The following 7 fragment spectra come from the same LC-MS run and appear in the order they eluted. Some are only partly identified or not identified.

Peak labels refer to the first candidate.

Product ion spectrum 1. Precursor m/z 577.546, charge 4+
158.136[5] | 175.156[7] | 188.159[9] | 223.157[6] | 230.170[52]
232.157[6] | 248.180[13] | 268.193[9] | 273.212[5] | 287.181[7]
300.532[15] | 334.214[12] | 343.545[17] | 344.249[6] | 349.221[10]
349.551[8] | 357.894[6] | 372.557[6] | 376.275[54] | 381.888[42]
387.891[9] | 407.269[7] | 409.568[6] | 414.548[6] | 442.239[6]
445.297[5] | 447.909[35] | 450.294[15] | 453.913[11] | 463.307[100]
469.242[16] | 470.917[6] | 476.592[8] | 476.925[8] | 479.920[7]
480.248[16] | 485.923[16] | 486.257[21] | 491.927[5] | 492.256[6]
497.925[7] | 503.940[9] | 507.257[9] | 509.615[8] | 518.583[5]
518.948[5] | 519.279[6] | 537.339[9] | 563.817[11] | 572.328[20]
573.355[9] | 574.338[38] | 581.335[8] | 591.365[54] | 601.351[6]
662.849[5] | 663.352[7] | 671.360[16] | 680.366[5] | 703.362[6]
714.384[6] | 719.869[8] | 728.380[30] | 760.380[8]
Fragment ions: [(376.28, "y1 +K[+229.1629]"), (463.31, "y2 +S"), (232.16, "y2^2"), (591.37, "y3 +Q"), (414.55, "b6^3"), (445.30, "y2-H2O"), (573.36, "y3-H2O"), (574.34, "y3-NH3"), (287.18, "y3-H2O^2"), (407.27, "b3-NH3^2"), (450.29, "b4-H3PO4^2"), (572.33, "b6-H3PO4^2"), (703.36, "b8-H3PO4^2"), (760.38, "b9-H3PO4^2"), (230.17, "whole tag")]
First choice: [+229.1629]-RSK[+229.1629]S[+79.9663]EDM[+15.9949]DNVQSK[+229.1629]
ID confidence: 0.70
Alternatives: [+229.1629]-RS[+79.9663]K[+229.1629]SEDM[+15.9949]DNVQSK[+229.1629], probability 0.25
Source protein: Activating transcription factor 7-interacting protein 1 (ATF7IP, Q6VMQ6)
Measured neutral mass: 2306.155 Da

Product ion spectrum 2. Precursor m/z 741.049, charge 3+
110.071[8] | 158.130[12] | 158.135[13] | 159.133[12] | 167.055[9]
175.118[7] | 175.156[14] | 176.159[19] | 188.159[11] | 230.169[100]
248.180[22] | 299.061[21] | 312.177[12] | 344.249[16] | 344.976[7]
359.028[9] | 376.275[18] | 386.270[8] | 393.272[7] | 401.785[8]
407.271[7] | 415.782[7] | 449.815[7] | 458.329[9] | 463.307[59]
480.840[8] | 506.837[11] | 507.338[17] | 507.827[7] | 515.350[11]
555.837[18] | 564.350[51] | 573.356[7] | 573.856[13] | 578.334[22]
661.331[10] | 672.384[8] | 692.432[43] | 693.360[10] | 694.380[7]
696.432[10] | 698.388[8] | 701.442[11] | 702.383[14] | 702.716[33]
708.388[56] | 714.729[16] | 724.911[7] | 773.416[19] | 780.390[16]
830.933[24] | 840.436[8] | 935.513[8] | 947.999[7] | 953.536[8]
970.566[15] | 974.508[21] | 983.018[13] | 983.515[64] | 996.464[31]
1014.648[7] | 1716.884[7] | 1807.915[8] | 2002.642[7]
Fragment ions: [(376.28, "y1 +K[+229.1629]"), (463.31, "y2 +S"), (578.33, "y3 +D"), (693.36, "y4 +D"), (780.39, "y5 +S"), (996.46, "y7 +SE"), (386.27, "b1 +[+229.1629]-R"), (415.78, "b3^2 +K[+229.1629]S"), (407.27, "b3-NH3^2"), (506.84, "b5-H3PO4^2"), (564.35, "b6-H3PO4^2"), (672.38, "b8-H3PO4^2"), (773.42, "b10-H3PO4^2"), (830.93, "b11-H3PO4^2"), (708.39, "p-H3PO4^3"), (230.17, "whole tag")]
First choice: [+229.1629]-RK[+229.1629]SLS[+79.9663]DSESDDSK[+229.1629]
ID confidence: 0.98
Alternatives: none close
Source protein: Chromobox protein homolog 3 (CBX3, Q13185)
Measured neutral mass: 2220.125 Da
Residues the ladder does not order: K2-S3, L4-D6, S7-E8

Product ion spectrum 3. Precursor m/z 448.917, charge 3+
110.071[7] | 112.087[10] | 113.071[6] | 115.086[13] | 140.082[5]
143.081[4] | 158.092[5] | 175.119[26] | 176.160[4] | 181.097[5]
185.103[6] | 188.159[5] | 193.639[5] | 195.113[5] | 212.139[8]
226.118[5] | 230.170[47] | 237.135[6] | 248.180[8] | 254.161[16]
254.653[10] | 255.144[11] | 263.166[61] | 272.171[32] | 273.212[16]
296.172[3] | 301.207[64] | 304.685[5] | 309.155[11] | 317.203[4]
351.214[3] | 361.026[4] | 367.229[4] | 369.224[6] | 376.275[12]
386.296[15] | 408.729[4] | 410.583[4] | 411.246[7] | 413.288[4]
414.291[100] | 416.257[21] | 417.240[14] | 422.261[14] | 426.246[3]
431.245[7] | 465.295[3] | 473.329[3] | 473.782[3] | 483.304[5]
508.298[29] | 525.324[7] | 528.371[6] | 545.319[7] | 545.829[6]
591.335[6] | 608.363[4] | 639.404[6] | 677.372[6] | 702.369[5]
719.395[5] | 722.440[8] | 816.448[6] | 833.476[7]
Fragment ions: [(175.12, "y1 +R"), (272.17, "y2 +P"), (525.32, "y4 +PR"), (263.17, "y4^2"), (301.21, "b1 +[+229.1629]-A"), (414.29, "b2 +L"), (639.40, "b4 +PQ"), (158.09, "y1-NH3"), (254.16, "y2-H2O"), (255.14, "y2-NH3"), (411.25, "y3-NH3"), (508.30, "y4-NH3"), (254.65, "y4-NH3^2"), (608.36, "y5-H3PO4"), (304.69, "y5-H3PO4^2"), (833.48, "y7-H3PO4"), (417.24, "y7-H3PO4^2"), (473.78, "y8-H3PO4^2"), (722.44, "b5-H3PO4"), (273.21, "a1"), (386.30, "a2"), (416.26, "p-H3PO4^3"), (226.12, "internal-PQ"), (351.21, "internal-PRP"), (112.09, "R-NH3 immonium"), (230.17, "whole tag")]
First choice: [+229.1629]-ALPQT[+79.9663]PRPR
ID confidence: 0.99
Alternatives: none close
Source protein: Serine/arginine repetitive matrix protein 2 (SRRM2, Q9UQ35)
Measured neutral mass: 1343.729 Da
Residues the ladder does not order: P3-Q4, P6-R7

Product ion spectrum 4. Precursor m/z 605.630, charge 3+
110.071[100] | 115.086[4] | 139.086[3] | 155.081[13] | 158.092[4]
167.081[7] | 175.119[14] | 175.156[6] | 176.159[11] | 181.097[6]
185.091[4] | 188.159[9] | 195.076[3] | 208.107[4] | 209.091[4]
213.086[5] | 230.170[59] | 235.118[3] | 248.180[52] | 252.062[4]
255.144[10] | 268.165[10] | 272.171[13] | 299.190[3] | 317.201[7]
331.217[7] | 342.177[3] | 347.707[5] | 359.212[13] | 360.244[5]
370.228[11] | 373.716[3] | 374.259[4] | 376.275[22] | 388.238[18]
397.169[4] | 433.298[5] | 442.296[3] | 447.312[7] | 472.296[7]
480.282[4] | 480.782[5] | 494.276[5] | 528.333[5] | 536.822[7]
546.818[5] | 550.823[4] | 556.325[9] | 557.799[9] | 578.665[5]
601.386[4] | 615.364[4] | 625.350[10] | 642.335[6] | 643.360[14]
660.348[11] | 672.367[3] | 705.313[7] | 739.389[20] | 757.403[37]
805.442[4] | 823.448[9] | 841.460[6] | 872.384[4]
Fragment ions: [(175.12, "y1 +R"), (272.17, "y2 +P"), (660.35, "y6"), (757.40, "y7 +P"), (317.20, "b1 +[+229.1629]-S"), (388.24, "b2 +A"), (556.33, "b4 +PA"), (643.36, "b5 +S"), (158.09, "y1-NH3"), (255.14, "y2-NH3"), (342.18, "y3-NH3"), (642.34, "y6-H2O"), (739.39, "y7-H2O"), (370.23, "b2-H2O"), (625.35, "b5-H2O"), (823.45, "b7-H3PO4"), (557.80, "b10-H3PO4^2"), (360.24, "a2"), (528.33, "a4"), (615.36, "a5"), (155.08, "internal-PG"), (167.08, "internal-SP-H2O"), (185.09, "internal-SP"), (235.12, "internal-HP"), (268.17, "internal-PGL"), (110.07, "H immonium"), (230.17, "whole tag")]
First choice: [+229.1629]-SAPASPT[+79.9663]HPGLMSPR
ID confidence: 0.90
Alternatives: [+229.1629]-SAPAS[+79.9663]PTHPGLMSPR, probability 0.05
Source protein: Forkhead box protein K1 (FOXK1, P85037)
Measured neutral mass: 1813.868 Da
Residues the ladder does not order: P3-A4, P6-H8, G10-S13

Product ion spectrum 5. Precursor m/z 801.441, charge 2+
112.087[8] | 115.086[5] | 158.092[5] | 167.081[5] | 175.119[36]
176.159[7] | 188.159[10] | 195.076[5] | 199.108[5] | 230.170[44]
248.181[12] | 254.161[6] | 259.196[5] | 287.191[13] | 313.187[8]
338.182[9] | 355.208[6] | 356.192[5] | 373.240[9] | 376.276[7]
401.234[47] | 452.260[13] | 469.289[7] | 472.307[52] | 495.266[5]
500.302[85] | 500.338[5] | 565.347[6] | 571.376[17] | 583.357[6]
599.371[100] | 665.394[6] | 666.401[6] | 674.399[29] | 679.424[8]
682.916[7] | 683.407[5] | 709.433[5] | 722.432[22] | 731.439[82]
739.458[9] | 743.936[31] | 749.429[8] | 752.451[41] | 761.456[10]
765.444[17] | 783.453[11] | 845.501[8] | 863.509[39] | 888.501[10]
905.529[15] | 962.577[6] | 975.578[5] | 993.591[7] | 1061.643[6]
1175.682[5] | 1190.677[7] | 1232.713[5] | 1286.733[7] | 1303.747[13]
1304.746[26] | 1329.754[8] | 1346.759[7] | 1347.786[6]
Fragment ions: [(175.12, "y1 +R"), (739.46, "y6"), (287.19, "b1 +[+229.1629]-G"), (401.23, "b2 +N"), (500.30, "b3 +V"), (599.37, "b4 +V"), (158.09, "y1-NH3"), (722.43, "y6-NH3"), (905.53, "y8-H3PO4"), (765.44, "b6-H3PO4"), (975.58, "b8-H3PO4"), (665.39, "b11-H3PO4^2"), (259.20, "a1"), (373.24, "a2"), (472.31, "a3"), (571.38, "a4"), (752.45, "p-H3PO4^2"), (199.11, "internal-PT"), (313.19, "internal-NVV"), (355.21, "internal-PTR"), (565.35, "internal-PLPTR"), (112.09, "R-NH3 immonium"), (230.17, "whole tag")]
First choice: [+229.1629]-GNVVPS[+79.9663]PLPTRR
ID confidence: 0.60
Alternatives: [+229.1629]-GNVVPSPLPT[+79.9663]RR, probability 0.35
Source protein: Calcium-regulated heat-stable protein 1 (CARHSP1, Q9Y2V2)
Measured neutral mass: 1600.867 Da

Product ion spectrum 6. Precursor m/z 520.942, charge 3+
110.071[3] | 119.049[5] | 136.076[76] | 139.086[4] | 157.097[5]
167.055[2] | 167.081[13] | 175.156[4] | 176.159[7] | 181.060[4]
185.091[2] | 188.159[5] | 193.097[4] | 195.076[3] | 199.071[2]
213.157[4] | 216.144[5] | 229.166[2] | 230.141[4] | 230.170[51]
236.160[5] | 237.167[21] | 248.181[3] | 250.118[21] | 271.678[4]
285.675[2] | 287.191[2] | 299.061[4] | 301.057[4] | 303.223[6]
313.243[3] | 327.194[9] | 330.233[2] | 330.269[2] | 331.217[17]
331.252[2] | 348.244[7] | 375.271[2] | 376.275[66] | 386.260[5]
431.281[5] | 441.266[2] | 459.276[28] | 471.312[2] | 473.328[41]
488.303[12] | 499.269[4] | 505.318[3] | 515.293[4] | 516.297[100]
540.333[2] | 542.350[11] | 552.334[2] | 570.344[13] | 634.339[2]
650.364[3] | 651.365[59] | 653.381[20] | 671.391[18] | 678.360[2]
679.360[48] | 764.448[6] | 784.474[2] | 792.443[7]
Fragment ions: [(376.28, "y1 +K[+229.1629]"), (473.33, "y2 +P"), (237.17, "y2^2"), (331.22, "b1 +[+229.1629]-T"), (459.28, "b2 +Q"), (516.30, "b3 +G"), (679.36, "b4 +Y"), (792.44, "b5 +L"), (542.35, "y3-H3PO4"), (271.68, "y3-H3PO4^2"), (671.39, "y4-H3PO4"), (784.47, "y5-H3PO4"), (441.27, "b2-H2O"), (499.27, "b3-NH3"), (303.22, "a1"), (431.28, "a2"), (488.30, "a3"), (651.37, "a4"), (764.45, "a5"), (136.08, "Y immonium"), (230.17, "whole tag")]
First choice: [+229.1629]-TQGYLES[+79.9663]PK[+229.1629]
ID confidence: 0.99
Alternatives: none close
Source protein: Cyclic AMP-dependent transcription factor ATF-7 (ATF7, P17544)
Measured neutral mass: 1559.804 Da
Residues the ladder does not order: E6-S7

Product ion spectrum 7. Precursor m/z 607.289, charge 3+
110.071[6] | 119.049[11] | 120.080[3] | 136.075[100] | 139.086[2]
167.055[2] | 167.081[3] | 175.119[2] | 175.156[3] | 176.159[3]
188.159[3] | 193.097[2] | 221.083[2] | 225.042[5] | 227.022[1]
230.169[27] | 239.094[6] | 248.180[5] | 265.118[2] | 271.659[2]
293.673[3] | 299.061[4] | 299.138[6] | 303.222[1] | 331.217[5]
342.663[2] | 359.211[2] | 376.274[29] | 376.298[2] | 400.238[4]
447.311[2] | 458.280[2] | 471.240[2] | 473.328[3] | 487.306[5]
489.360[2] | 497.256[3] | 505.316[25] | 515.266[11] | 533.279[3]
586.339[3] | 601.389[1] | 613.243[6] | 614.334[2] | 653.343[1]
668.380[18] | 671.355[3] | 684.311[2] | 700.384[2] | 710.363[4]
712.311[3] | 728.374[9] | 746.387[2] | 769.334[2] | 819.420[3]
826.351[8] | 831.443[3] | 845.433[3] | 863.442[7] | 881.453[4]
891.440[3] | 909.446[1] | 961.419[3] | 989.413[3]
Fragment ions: [(376.27, "y1 +K[+229.1629]"), (505.32, "y2 +E"), (668.38, "y3 +Y"), (831.44, "y4 +Y"), (331.22, "b1 +[+229.1629]-T"), (613.24, "b3 +S[+79.9663]D"), (712.31, "b4 +V"), (769.33, "b5 +G"), (826.35, "b6 +G"), (989.41, "b7 +Y"), (487.31, "y2-H2O"), (400.24, "b2-H3PO4"), (515.27, "b3-H3PO4"), (614.33, "b4-H3PO4"), (671.36, "b5-H3PO4"), (728.37, "b6-H3PO4"), (891.44, "b7-H3PO4"), (303.22, "a1"), (684.31, "a4"), (961.42, "a7"), (136.08, "Y immonium"), (230.17, "whole tag")]
First choice: [+229.1629]-TS[+79.9663]DVGGYYYEK[+229.1629]
ID confidence: 0.98
Alternatives: none close
Source protein: Microtubule-associated protein 1B (MAP1B, P46821)
Measured neutral mass: 1818.845 Da
Residues the ladder does not order: S2-D3

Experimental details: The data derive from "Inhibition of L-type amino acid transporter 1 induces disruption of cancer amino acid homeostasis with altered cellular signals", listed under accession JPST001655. The specimen is from Homo sapiens. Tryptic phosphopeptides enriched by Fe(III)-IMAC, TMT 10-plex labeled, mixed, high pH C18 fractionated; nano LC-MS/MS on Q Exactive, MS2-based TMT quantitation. Sample details: material: biliary tract cancer cells; strain: KKU-100; time: 30 min; extract: Fe(III)-IMAC phosphopeptide enrichment. The proteins had been digested by trypsin. Spectra from Q Exactive.